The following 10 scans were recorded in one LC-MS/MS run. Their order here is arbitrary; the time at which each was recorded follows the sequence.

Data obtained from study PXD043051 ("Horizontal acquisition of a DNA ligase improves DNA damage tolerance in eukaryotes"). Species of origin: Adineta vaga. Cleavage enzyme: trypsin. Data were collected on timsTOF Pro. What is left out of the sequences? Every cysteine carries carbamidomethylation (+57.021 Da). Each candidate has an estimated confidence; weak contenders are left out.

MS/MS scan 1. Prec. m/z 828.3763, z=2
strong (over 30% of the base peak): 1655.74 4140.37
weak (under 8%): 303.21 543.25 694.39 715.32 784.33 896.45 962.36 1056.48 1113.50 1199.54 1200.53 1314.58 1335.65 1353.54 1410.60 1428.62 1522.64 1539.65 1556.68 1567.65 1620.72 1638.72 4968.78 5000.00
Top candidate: VQNNSGCSDYLDKR (secure)
Interpreted peaks: y_2 (303.21), y_5 (694.39), y_7 (896.45), y_8 (1056.48), y_9 (1113.50), y_10 (1200.53), y_11 (1314.58), y_12 (1428.62), y_13 (1556.68), b_5 (543.25), b_9 (962.36), b_12 (1353.54), y_13-NH3 (1539.65), precursor (1655.74)
RT: 13.5 min

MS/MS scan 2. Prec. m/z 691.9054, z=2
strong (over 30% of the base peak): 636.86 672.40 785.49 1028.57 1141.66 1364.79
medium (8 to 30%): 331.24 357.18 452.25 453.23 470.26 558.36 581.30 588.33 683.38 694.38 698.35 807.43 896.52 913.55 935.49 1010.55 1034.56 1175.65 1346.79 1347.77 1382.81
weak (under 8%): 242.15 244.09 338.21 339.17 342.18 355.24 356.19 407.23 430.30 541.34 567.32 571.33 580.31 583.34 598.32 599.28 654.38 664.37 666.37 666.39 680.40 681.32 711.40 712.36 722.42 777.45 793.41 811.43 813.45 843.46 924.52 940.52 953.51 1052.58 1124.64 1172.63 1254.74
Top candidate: QILDQINQVLAK (secure)
Interpreted peaks: y_3 (331.24), y_4 (430.30), y_5 (558.36), y_6 (672.40), y_7 (785.49), y_8 (913.55), y_9 (1028.57), y_10 (1141.66), y_10 2+ (571.33), y_11 (1254.74), b_2 (242.15), b_3 (355.24), b_4 (470.26), b_5 (598.32), b_6 (711.40), b_8 (953.51), b_9 (1052.58), y_5-NH3 (541.34), y_8-NH3 (896.52), y_10-NH3 (1124.64), b_3-NH3 (338.21), b_4-H2O (452.25), b_4-NH3 (453.23), b_5-H2O (580.31), b_5-NH3 (581.30), b_6-NH3 (694.38), b_7-H2O (807.43), b_8-H2O (935.49), b_9-H2O (1034.56), precursor (1382.81), int(DQ) (244.09), int(NQV) (342.18), int(QIN) (356.19), int(LDQ) (357.18)
RT: 70.9 min

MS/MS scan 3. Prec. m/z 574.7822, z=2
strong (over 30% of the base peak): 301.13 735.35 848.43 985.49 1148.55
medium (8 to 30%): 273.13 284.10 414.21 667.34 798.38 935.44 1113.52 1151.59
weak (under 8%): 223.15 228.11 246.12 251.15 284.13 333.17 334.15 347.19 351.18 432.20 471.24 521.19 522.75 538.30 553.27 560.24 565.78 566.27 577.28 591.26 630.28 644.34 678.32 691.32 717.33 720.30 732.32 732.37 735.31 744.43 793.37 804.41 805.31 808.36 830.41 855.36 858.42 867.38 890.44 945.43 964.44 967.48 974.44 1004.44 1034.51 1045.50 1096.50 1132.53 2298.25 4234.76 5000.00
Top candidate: YHLGTCIER (secure)
Interpreted peaks: y_4 (577.28), y_5 (678.32), y_6 (735.35), y_7 (848.43), y_8 (985.49), b_2 (301.13), b_3 (414.21), b_4 (471.24), b_6 (732.32), b_8 (974.44), y_6-H2O (717.33), y_8-H2O (967.48), a_2 (273.13), precursor-H2O 2+ (565.78), precursor-NH3 2+ (566.27), precursor (1148.55)
RT: 21.3 min

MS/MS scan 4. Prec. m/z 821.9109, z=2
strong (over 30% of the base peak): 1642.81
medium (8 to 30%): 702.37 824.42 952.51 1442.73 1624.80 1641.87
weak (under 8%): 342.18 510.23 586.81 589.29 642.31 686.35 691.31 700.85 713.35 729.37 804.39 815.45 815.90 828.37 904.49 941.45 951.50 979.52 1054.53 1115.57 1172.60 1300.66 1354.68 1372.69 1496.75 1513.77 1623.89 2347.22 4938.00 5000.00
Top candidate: EAAAQGYHLLNNWR (secure)
Interpreted peaks: y_4 (589.29), y_5 (702.37), y_6 (815.45), y_7 (952.51), y_8 (1115.57), y_9 (1172.60), y_9 2+ (586.81), y_10 (1300.66), y_11 2+ (686.35), y_12 (1442.73), y_13 (1513.77), b_7 (691.31), b_8 (828.37), b_9 (941.45), b_10 (1054.53), y_10-NH3 2+ (642.31), y_11-NH3 (1354.68), y_13-NH3 (1496.75), b_6-H2O (510.23), precursor (1642.81), int(LNN) (342.18)
RT: 44.5 min

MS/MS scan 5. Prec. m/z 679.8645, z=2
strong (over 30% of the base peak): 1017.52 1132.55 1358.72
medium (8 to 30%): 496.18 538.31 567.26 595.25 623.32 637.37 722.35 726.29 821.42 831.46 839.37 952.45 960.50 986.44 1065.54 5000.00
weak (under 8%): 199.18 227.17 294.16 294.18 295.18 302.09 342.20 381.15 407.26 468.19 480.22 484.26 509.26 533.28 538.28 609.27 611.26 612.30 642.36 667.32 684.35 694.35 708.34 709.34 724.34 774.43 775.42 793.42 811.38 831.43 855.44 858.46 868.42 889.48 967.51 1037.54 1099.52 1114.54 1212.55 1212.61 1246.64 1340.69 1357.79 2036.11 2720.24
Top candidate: IIDGEGHVMIFK (secure)
Interpreted peaks: y_2 (294.18), y_3 (407.26), y_4 (538.31), y_5 (637.37), y_6 (774.43), y_7 (831.46), y_8 (960.50), y_9 (1017.52), y_9 2+ (509.26), y_10 (1132.55), y_11 2+ (623.32), b_2 (227.17), b_3 (342.20), b_7 (722.35), b_8 (821.42), b_9 (952.45), b_10 (1065.54), b_10 2+ (533.28), b_11 (1212.61), y_10-H2O (1114.54), a_2 (199.18), a_7 (694.35), a_8 (793.42), a_10 (1037.54), precursor (1358.72), int(GHV) (294.16), int(GEGH) (381.15)
RT: 46.2 min

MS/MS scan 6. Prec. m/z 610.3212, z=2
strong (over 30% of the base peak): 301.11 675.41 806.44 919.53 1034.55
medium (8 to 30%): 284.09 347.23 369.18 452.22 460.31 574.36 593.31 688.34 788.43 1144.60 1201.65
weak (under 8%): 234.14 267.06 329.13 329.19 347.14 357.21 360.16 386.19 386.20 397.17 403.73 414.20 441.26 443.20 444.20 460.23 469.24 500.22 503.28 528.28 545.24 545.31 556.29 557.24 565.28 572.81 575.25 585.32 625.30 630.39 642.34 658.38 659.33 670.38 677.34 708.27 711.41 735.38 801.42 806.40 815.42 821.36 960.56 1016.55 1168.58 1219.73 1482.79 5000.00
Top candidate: GQDLMTNLLSK (secure)
Interpreted peaks: y_2 (234.14), y_3 (347.23), y_4 (460.31), y_5 (574.36), y_6 (675.41), y_7 (806.44), y_7 2+ (403.73), y_8 (919.53), y_9 (1034.55), b_3 (301.11), b_4 (414.20), b_5 (545.24), y_6-NH3 (658.38), y_7-H2O (788.43), y_9-H2O (1016.55), y_10-H2O (1144.60), y_10-H2O 2+ (572.81), b_3-NH3 (284.09), b_4-NH3 (397.17), a_4 (386.20), int(MTN) (347.14), int(DLM) (360.16)
RT: 58.4 min

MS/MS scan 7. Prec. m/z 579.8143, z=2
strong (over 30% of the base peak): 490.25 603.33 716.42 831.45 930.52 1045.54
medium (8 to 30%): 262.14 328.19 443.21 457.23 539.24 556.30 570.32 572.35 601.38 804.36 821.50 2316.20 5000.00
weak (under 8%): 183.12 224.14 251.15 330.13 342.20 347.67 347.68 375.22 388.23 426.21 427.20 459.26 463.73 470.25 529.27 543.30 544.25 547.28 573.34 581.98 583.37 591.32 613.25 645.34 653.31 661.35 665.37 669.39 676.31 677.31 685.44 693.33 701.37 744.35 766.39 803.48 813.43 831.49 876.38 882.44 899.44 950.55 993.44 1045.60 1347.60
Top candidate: LDVDIIDLDK (secure)
Interpreted peaks: y_2 (262.14), y_3 (375.22), y_4 (490.25), y_5 (603.33), y_6 (716.42), y_7 (831.45), y_8 (930.52), y_9 (1045.54), b_3 (328.19), b_4 (443.21), b_5 (556.30), b_6 (669.39), y_7-H2O (813.43), b_7-H2O (766.39), int(DII) (342.20), int(DIID) (457.23)
RT: 71.3 min

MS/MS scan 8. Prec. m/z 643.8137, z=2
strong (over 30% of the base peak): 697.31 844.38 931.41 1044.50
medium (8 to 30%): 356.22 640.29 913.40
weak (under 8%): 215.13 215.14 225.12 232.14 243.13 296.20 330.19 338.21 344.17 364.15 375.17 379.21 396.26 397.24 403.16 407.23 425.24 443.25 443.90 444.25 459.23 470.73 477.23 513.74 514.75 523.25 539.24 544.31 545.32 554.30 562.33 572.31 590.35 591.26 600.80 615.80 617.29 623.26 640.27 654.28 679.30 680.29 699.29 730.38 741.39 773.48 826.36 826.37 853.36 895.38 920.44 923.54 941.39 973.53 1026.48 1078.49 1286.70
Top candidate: ELLSFGTCFGR (secure)
Interpreted peaks: y_2 (232.14), y_3 (379.21), y_4 (539.24), y_5 (640.29), y_6 (697.31), y_7 (844.38), y_8 (931.41), y_9 (1044.50), b_2 (243.13), b_3 (356.22), b_4 (443.25), y_5-NH3 (623.26), y_6-H2O (679.30), y_6-NH3 (680.29), y_7-H2O (826.37), y_8-H2O (913.40), y_9-H2O (1026.48), y_9-H2O 2+ (513.74), b_2-H2O (225.12), b_3-H2O (338.21), b_4-H2O (425.24), b_5-H2O (572.31), b_7-H2O (730.38), a_2 (215.14)
RT: 67.0 min

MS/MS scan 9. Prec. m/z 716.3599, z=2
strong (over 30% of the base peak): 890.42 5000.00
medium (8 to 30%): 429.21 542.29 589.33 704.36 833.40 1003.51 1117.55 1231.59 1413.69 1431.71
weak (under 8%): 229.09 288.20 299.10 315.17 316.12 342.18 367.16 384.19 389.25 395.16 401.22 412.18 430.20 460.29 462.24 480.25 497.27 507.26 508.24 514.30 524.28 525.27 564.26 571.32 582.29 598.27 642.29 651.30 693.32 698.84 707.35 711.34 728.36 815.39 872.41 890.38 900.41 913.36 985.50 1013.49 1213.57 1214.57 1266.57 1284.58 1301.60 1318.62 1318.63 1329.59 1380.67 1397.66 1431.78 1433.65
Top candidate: LSNNLGEDEATLR (secure)
Interpreted peaks: y_2 (288.20), y_3 (389.25), y_4 (460.29), y_5 (589.33), y_6 (704.36), y_7 (833.40), y_8 (890.42), y_9 (1003.51), y_10 (1117.55), y_11 (1231.59), y_12 (1318.63), b_3 (315.17), b_4 (429.21), b_5 (542.29), b_7 (728.36), y_5-H2O (571.32), y_7-H2O (815.39), y_8-H2O (872.41), y_9-H2O (985.50), y_11-NH3 (1214.57), y_12-NH3 (1301.60), y_12-NH3 2+ (651.30), b_4-NH3 (412.18), b_5-H2O (524.28), b_5-NH3 (525.27), b_6-NH3 (582.29), b_7-NH3 (711.34), a_4 (401.22), a_5 (514.30), precursor-H2O 2+ (707.35), precursor (1431.71), int(NN) (229.09), int(SNN) (316.12), int(NNL) (342.18)
RT: 37.0 min

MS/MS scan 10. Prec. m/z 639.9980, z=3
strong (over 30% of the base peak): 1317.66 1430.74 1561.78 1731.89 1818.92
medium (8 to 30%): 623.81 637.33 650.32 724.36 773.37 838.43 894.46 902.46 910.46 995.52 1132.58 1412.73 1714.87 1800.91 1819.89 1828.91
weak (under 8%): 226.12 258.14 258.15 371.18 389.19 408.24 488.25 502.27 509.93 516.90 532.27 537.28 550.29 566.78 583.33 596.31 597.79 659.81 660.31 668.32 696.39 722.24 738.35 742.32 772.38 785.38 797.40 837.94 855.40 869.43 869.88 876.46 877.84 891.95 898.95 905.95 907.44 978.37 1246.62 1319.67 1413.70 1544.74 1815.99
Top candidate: VSGLMLANHTGISSLFDR (secure)
Interpreted peaks: y_5 (637.33), y_6 (724.36), y_8 (894.46), y_9 (995.52), y_10 (1132.58), y_11 (1246.62), y_11 2+ (623.81), y_12 (1317.66), y_13 (1430.74), y_14 (1561.78), y_15 2+ (837.94), y_16 (1731.89), y_17 (1818.92), b_5 (488.25), y_8-H2O (876.46), y_13-H2O (1412.73), y_14-NH3 (1544.74), y_16-NH3 (1714.87), y_17-H2O (1800.91), b_3-H2O (226.12), b_6-H2O (583.33), b_11-H2O 2+ (532.27)
RT: 70.6 min